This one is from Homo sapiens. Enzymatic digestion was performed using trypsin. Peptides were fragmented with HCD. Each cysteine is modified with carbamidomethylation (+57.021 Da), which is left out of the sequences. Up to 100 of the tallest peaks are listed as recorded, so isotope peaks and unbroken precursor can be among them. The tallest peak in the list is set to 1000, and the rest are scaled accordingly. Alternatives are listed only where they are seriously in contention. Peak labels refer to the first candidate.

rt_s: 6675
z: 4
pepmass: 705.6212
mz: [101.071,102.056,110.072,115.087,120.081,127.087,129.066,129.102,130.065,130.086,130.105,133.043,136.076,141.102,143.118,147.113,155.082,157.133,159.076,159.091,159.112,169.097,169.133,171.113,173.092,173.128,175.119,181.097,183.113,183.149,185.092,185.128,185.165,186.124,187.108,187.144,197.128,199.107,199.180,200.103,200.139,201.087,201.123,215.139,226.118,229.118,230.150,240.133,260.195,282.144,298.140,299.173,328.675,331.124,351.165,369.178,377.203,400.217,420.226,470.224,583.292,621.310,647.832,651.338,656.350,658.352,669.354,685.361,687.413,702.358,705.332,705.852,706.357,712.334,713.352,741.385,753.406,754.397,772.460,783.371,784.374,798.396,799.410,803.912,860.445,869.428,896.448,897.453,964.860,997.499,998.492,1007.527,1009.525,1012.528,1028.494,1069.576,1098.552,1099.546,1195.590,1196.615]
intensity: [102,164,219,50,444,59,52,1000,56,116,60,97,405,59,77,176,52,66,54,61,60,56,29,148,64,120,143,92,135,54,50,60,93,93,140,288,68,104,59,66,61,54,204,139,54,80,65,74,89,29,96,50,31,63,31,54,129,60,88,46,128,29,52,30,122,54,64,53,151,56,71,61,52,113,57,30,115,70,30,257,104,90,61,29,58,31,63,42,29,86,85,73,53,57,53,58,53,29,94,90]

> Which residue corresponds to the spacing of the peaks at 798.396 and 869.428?
Measured gap 71.032 versus residue mass 71.037: a match to alanine (A).

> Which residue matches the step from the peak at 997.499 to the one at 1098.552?
For a gap of 101.053, the match is threonine (T), with residue mass 101.048.

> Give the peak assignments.
147.113 -> y1 +K, 260.195 -> y2 +I, 420.226 -> y3 +C, 583.292 -> y4 +Y, 712.334 -> y5 +E, 783.371 -> y6 +A, 896.448 -> y7 +L, 997.499 -> y8 +T, 1098.552 -> y9 +T, 1195.590 -> y10 +P, 647.832 -> y11++ +V, 741.385 -> y20+++, 298.140 -> b3 +[Gln->pyro-Glu]-QVS, 369.178 -> b4 +A, 470.224 -> b5 +T, 669.354 -> b7 +KA, 798.396 -> b8 +E, 869.428 -> b9 +A, 621.310 -> b12++ +EKD, 129.102 -> y1-H2O, 130.086 -> y1-NH3, 351.165 -> b4-H2O, 651.338 -> b7-H2O, 754.397 -> b15-H2O++, 803.912 -> b16-H2O++, 183.113 -> a2, 400.217 -> internal-KAEA, 101.071 -> imm Q, 102.056 -> imm E, 133.043 -> imm C(cam), 136.076 -> imm Y, 130.105 -> y1-H2O iso1, 784.374 -> y6 iso1, 897.453 -> y7 iso1, 1099.546 -> y9 iso1

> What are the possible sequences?
[Gln->pyro-Glu]-QVSATKAEAEKDGVKVPTTLAEYCIK (prob. 0.99)

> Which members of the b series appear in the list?
b3, b4, b5, b7, b8, b9 and b12.

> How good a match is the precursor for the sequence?
Theoretical m/z 705.6178; mass error +4.8 ppm.

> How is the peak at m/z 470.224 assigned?
mz=470.224; ion=b5; description=the first 5 residues (QVSAT), charge 1+

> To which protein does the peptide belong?
Ubiquitin-conjugating enzyme E2 R2 (UBE2R2, Q712K3), residues 168 to 193.